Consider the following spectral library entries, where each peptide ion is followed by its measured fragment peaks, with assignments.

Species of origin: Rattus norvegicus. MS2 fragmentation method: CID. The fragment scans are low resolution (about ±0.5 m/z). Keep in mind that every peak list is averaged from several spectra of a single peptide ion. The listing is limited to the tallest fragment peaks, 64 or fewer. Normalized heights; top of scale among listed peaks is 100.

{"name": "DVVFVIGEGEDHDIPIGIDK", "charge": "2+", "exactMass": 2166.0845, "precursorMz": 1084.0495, "mass": [432.3, 461.2, 496.3, 560.3, 642.4, 643.4, 755.4, 762.4, 763.4, 804.8, 853.4, 854.3, 861.4, 927.7, 960.4, 977.5, 983.3, 1007.5, 1008.5, 1009.2, 1010.3, 1017.0, 1027.4, 1030.7, 1031.8, 1047.8, 1048.8, 1064.0, 1065.4, 1066.6, 1067.5, 1122.6, 1144.0, 1144.7, 1184.9, 1185.8, 1193.9, 1234.4, 1243.6, 1244.2, 1308.6, 1309.5, 1310.6, 1361.3, 1412.5, 1413.6, 1414.5, 1473.9, 1476.7, 1494.5, 1495.6, 1496.6, 1497.7, 1507.7, 1508.5, 1525.5, 1526.6, 1527.6, 1607.7, 1608.6, 1736.0, 1736.7, 1905.8, 1906.7], "height": [7, 7, 7, 7, 70, 26, 24, 16, 6, 8, 6, 7, 8, 10, 7, 7, 8, 14, 7, 6, 7, 9, 8, 6, 6, 11, 19, 5, 14, 13, 7, 7, 10, 16, 8, 6, 12, 10, 16, 11, 21, 14, 6, 7, 34, 21, 6, 12, 5, 26, 27, 7, 7, 7, 7, 100, 72, 25, 14, 8, 9, 8, 7, 7], "assignment": ["y4", "b4", "", "b5", "y6", "y6 isotope", "y7", "", "", "y15 2+", "y8-NH3", "", "", "y17 2+", "", "", "", "y9", "y9 isotope", "", "", "", "b10-H2O", "", "", "", "", "", "", "", "", "y10", "", "", "", "", "", "", "", "", "y12", "y12 isotope", "", "", "b13", "b13 isotope", "", "", "y14-H2O", "y14", "y14 isotope", "", "", "b14-H2O", "b14-H2O isotope", "b14", "b14 isotope", "", "y15", "y15 isotope", "", "", "b18", "b18 isotope"]}
Estimated confidence: 99%